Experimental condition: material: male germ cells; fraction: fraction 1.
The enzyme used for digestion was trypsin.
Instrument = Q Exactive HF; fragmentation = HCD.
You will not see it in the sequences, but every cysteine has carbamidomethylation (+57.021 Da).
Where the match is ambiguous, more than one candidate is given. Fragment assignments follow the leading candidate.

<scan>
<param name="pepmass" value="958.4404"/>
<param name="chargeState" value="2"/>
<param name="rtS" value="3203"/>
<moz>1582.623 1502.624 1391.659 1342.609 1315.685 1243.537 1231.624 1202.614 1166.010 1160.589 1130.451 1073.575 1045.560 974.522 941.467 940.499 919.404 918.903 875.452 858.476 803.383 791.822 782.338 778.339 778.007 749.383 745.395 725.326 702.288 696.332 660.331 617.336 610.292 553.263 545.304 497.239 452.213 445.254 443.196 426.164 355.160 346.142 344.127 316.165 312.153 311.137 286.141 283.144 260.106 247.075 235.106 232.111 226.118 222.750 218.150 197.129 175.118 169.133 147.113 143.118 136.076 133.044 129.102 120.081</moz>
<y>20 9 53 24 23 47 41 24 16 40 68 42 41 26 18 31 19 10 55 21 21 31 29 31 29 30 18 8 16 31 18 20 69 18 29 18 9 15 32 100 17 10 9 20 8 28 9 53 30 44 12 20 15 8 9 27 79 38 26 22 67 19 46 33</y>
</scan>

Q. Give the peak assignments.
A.
ion	m/z
y1 +R	175.118
y4 +ELQ	545.304
y5 +D	660.331
y7 +SK	875.452
y8 +V	974.522
y9 +A	1045.560
y10 +D	1160.589
y11 +A	1231.624
y12 +C	1391.659
y12 2+	696.332
y14 2+ +DV	803.383
b2 +YF	311.137
b3 +D	426.164
a2	283.144
internal DAV	286.141
F immonium	120.081
C(cam) immonium	133.044
Y immonium	136.076

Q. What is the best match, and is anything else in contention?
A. YFDVCADAVSKDELQR, firm, 99%

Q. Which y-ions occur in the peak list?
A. y1, y4, y5, y7, y8, y9, y10, y11, y12 and y14.